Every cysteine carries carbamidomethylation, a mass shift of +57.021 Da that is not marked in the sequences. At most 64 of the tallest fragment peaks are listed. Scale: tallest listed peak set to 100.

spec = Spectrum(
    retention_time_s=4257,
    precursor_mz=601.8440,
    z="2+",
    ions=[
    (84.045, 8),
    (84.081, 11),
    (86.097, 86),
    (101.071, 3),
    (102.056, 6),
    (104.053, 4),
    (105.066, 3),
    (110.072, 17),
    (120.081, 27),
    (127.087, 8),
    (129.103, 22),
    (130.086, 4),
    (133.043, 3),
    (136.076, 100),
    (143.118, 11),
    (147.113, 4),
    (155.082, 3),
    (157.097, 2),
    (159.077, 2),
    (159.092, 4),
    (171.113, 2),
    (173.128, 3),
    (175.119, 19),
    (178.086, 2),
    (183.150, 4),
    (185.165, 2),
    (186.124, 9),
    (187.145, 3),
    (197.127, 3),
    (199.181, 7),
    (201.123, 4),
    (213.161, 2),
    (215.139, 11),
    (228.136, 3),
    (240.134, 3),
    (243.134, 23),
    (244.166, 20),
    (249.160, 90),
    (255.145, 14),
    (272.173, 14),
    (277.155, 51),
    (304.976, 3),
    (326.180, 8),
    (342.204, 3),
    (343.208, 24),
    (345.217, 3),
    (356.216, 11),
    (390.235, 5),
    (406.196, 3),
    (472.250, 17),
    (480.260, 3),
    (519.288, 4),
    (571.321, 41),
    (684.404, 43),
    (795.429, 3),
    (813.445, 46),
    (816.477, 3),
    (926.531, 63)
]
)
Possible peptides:
1. YLLEIVEAPR (prob. 99%)
Modified residues: none | Chemical formula: C56H91N13O16 | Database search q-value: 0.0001
Peaks accounted for: 175.119 is y1+, 272.173 is y2+, 343.208 is y3+, 472.250 is y4+, 571.321 is y5+, 684.404 is y6+, 813.445 is y7+, 926.531 is y8+, 277.155 is b2+, 390.235 is b3+, 519.288 is b4+, 255.145 is y2-NH3+, 326.180 is y3-NH3+, 795.429 is y7-H2O+, 249.160 is a2+, 185.165 is int(IV-CO), 213.161 is int(IV), 215.139 is int(LE-CO), 243.134 is int(LE), 342.204 is int(EIV), 356.216 is int(LLE), 84.045 is imm. E-H2O, 86.097 is imm. L/I, 102.056 is imm. E, 136.076 is imm. Y

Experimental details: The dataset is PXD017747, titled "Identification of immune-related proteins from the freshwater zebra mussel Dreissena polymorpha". The sample derives from Dreissena polymorpha. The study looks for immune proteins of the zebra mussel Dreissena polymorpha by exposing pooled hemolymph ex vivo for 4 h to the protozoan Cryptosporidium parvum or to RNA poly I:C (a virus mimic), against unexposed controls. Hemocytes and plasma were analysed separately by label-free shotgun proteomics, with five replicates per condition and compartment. Proteolysis: trypsin. The mass spectrometer was Q Exactive HF.